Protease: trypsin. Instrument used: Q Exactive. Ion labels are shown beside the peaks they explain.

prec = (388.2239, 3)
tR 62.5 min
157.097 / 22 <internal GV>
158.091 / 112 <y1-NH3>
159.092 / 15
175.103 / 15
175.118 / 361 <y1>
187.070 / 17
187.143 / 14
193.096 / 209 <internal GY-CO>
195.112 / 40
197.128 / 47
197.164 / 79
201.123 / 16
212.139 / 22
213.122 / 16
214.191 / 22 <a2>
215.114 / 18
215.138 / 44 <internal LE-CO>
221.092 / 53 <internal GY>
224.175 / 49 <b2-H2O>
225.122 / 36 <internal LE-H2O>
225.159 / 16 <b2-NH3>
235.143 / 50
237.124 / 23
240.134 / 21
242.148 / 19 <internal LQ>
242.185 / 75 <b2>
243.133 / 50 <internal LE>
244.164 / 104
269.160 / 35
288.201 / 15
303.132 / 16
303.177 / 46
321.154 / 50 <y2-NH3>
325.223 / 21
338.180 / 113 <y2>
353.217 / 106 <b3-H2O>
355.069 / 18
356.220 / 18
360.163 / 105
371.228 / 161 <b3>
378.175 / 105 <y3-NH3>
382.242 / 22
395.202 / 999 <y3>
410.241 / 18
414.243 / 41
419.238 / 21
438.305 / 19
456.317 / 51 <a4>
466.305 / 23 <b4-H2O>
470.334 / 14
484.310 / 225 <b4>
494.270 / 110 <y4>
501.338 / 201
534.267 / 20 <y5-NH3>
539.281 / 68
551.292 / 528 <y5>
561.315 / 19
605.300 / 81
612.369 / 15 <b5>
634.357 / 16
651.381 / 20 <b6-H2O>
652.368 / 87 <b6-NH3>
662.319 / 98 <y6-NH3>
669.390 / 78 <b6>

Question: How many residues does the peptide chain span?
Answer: Peptide length = 10 residues.

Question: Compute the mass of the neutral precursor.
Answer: From (m/z − 1.00728) × 3 we get 1161.650 Da.

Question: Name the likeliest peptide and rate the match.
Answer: KLELQGVGYR
P(correct): 0.99